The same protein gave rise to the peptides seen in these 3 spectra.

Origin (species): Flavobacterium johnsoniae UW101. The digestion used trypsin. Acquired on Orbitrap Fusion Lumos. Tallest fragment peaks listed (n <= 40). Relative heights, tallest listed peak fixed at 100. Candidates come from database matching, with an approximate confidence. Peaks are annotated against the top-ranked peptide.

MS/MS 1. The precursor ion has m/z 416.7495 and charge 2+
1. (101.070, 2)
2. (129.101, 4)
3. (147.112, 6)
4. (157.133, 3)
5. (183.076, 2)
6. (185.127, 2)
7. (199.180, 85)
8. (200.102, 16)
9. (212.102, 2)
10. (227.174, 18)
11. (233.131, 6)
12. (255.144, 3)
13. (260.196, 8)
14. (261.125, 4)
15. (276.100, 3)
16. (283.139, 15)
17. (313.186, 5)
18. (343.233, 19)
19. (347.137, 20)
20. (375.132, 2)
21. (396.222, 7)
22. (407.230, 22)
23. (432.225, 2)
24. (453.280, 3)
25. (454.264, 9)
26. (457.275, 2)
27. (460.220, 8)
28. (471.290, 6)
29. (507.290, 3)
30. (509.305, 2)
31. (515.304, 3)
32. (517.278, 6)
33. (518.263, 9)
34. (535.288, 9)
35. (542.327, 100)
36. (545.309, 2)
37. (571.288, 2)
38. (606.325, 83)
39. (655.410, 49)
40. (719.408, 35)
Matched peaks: 542.327 (y(5)-CH4SO), 199.180 (a(2)), 606.325 (y(5)), 655.410 (y(6)-CH4SO), 719.408 (y(6)), 407.230 (y(3)), 347.137 (int(AQM[+15.9949])), 343.233 (y(3)-CH4SO), 227.174 (b(2)), 200.102 (int(AQ)), 535.288 (y(4)), 518.263 (y(4)-NH3), 460.220 (int(LAQM[+15.9949])), 260.196 (y(2)), 517.278 (y(4)-H2O), 471.290 (y(4)-CH4SO), 147.112 (y(1)), 233.131 (int(M[+15.9949]L-CO)), 313.186 (int(LAQ)), 129.101 (y(1)-H2O), 261.125 (int(M[+15.9949]L)), 157.133 (int(LA-CO)), 276.100 (int(QM[+15.9949])), 185.127 (int(LA)), 101.070 (imm. Q), 509.305 (b(5)-CH4SO)
Interpretation: ILAQM[+15.9949]LK - 99%

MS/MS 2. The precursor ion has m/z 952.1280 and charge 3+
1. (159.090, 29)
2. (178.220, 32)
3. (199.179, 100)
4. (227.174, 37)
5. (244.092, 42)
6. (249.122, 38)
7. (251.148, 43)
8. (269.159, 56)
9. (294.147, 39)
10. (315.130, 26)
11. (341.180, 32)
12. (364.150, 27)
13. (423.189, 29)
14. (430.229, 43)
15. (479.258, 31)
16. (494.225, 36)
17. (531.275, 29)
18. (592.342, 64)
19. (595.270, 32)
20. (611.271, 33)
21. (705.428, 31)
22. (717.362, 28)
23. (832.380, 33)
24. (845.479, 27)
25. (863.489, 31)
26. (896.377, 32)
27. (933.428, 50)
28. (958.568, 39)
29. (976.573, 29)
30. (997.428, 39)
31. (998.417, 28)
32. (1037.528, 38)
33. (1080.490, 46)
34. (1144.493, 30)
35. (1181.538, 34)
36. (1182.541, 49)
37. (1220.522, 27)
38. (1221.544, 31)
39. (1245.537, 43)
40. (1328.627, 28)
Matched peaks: 199.179 (a(2)), 592.342 (b(5)), 933.428 (y(8)-CH4SO), 1182.541 (y(10)-CH4SO M+1), 1080.490 (y(9)-CH4SO), 430.229 (y(4)-CH4SO), 1245.537 (y(10)), 251.148 (int(HI)), 244.092 (int(DQ)), 997.428 (y(8)), 294.147 (y(2)), 958.568 (b(9)-H2O), 249.122 (int(FT)), 1037.528 (b(19)^2+), 227.174 (b(2)), 494.225 (y(4)), 1181.538 (y(10)-CH4SO), 832.380 (y(7)-CH4SO), 896.377 (y(7)), 595.270 (y(5)), 705.428 (b(6)), 479.258 (int(IEVH)), 863.489 (b(8)), 1144.493 (y(9)), 976.573 (b(9)), 531.275 (y(5)-CH4SO), 423.189 (y(3)), 159.090 (imm. W), 364.150 (int(FTD)), 845.479 (b(8)-H2O), 315.130 (int(ADQ))
Interpretation: IIEVHIGTLTADQAFTFTDWTAEM[+15.9949]K - 99%

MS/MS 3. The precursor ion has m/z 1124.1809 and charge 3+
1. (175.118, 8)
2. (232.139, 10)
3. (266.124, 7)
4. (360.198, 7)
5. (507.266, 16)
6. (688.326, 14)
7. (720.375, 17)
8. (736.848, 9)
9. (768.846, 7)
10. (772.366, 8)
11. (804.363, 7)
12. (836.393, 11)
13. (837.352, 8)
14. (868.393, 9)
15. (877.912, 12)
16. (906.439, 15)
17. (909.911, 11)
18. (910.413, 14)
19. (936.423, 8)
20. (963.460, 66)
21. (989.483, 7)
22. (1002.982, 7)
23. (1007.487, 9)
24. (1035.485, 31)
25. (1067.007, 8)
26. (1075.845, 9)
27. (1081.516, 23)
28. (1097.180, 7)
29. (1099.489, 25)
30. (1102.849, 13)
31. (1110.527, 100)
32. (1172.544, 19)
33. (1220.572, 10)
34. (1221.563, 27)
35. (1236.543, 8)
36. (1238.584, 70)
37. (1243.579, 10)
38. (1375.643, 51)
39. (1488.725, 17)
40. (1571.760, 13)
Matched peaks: 1110.527 (y(10)), 1238.584 (y(11)), 963.460 (y(9)), 1375.643 (y(12)), 1035.485 (b(9)-CH4SO), 1221.563 (y(11)-NH3), 1099.489 (b(9)), 1172.544 (b(10)-CH4SO), 1488.725 (y(13)), 720.375 (y(6)), 507.266 (y(4)), 906.439 (y(8)), 688.326 (y(12)^2+), 1571.760 (y(14)-CH4SO), 1102.849 (precursor-CH4SO^3+), 232.139 (y(2)), 1243.579 (b(11)-CH4SO), 1220.572 (y(11)-H2O), 868.393 (b(15)^2+), 1236.543 (b(10)), 936.423 (b(8)-CH4SO), 175.118 (y(1)), 837.352 (b(7)-CH4SO), 360.198 (y(3)), 804.363 (b(14)^2+), 768.846 (b(13)^2+), 266.124 (int(HQ))
Interpretation: GYM[+15.9949]DFRDVVHATQAQM[+15.9949]LHQFGGENVFQGR - 99%

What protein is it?
Aconitase (Fjoh_1951, A5FII7).

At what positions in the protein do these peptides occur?
GYMDFRDVVHATQAQMLHQFGGENVFQGR (579-607), IIEVHIGTLTADQAFTFTDWTAEMK (608-632), ILAQMLK (765-771).

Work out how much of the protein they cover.
61 of 923 residues covered (7%).